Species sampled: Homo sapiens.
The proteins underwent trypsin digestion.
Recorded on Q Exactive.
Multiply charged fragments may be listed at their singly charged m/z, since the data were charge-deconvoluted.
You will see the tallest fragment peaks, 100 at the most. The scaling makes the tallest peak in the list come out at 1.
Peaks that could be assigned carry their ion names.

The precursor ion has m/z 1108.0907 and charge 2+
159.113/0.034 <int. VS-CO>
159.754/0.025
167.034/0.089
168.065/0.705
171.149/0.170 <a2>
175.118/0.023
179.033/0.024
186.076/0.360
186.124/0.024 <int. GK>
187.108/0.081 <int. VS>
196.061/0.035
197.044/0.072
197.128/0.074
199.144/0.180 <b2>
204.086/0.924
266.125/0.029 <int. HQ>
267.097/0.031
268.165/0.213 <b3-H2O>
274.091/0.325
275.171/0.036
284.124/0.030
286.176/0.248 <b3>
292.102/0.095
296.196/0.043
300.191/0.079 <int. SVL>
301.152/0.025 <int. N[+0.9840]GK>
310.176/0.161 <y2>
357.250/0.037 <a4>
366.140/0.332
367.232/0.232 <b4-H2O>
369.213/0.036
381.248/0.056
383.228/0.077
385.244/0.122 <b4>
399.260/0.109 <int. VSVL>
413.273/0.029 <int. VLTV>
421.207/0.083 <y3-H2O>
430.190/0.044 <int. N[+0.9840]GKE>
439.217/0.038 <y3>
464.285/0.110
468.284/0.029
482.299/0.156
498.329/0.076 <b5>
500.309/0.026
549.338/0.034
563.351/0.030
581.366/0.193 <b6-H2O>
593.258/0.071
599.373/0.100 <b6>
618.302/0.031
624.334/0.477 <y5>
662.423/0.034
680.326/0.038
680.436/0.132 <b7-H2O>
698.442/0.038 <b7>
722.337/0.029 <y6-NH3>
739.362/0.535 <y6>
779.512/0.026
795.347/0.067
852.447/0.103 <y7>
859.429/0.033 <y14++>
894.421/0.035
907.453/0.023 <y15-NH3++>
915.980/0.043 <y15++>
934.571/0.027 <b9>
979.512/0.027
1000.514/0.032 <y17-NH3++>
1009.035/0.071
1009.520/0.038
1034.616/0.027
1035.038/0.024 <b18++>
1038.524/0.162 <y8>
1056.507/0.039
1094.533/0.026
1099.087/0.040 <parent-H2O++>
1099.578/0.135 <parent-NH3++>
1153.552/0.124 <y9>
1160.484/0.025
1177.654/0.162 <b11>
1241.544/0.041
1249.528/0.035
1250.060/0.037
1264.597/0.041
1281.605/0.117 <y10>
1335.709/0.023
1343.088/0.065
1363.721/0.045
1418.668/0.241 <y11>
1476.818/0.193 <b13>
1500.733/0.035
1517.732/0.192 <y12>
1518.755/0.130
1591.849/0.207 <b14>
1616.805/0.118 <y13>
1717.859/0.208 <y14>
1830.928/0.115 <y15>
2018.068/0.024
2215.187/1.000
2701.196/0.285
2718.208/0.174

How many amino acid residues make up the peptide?
Peptide length = 19 residues.

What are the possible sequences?
VVSVLTVVHQDWLN[+0.9840]GKEYK
Assignment confidence: firm

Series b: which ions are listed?
b2, b3, b4, b5, b6, b7, b9, b11, b13, b14 and b18.

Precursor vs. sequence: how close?
Calculated m/z: 1108.0915; error: -0.7 ppm.

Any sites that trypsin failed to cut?
1 (after K16).